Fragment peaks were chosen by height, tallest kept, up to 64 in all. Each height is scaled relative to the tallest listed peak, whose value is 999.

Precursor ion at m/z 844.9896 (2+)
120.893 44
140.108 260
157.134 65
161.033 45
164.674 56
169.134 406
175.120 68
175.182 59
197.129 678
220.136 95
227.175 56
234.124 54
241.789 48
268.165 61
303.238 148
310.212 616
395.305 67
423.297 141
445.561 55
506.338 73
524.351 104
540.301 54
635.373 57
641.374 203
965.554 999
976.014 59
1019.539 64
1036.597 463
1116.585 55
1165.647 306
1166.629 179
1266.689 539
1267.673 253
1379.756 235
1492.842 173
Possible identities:
#1 PVLLTEAPLNPK[+56.0262]ANR: 0.90
Mods: propionylation on K12 | Molecular formula: C76H129N21O22 | Share of listed intensity explained: 76% | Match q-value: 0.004 | Measured neutral mass: 1687.965 Da
Matched peaks: 169.134 [a2+]; 175.120 [y1+]; 197.129 [b2+]; 227.175 [int LL]; 310.212 [b3+]; 395.305 [a4+]; 423.297 [b4+]; 506.338 [b5-H2O+]; 524.351 [b5+]; 635.373 [b6-H2O+]; 641.374 [y5+]; 965.554 [y8+]; 1036.597 [y9+]; 1165.647 [y10+]; 1266.689 [y11+]; 1379.756 [y12+]; 1492.842 [y13+]

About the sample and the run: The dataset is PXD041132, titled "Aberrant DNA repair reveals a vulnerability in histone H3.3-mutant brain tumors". The sample derives from Homo sapiens. Experimental condition: run type: blank. Peptides were produced with trypsin as the protease. Spectra were recorded on Q Exactive HF using HCD fragmentation.